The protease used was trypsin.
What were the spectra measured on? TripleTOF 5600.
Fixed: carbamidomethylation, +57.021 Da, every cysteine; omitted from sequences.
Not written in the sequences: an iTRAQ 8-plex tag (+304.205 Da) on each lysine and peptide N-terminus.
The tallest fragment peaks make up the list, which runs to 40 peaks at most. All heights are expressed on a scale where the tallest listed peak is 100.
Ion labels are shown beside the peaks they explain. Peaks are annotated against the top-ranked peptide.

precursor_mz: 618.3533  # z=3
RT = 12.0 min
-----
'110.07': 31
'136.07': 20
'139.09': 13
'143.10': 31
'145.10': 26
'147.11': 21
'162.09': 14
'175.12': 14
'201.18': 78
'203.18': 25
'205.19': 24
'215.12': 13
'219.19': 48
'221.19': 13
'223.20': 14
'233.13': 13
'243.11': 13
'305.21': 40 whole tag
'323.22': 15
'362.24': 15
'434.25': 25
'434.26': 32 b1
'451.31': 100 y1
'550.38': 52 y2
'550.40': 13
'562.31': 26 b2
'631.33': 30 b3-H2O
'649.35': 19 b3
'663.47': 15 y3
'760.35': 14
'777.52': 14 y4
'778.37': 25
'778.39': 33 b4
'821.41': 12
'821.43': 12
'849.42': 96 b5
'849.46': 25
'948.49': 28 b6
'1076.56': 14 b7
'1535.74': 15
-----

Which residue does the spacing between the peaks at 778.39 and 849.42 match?
Spacing 71.03 -> alanine (A), residue mass 71.04.

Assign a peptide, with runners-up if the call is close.
EQSEAVQNIVK (prob. 0.99)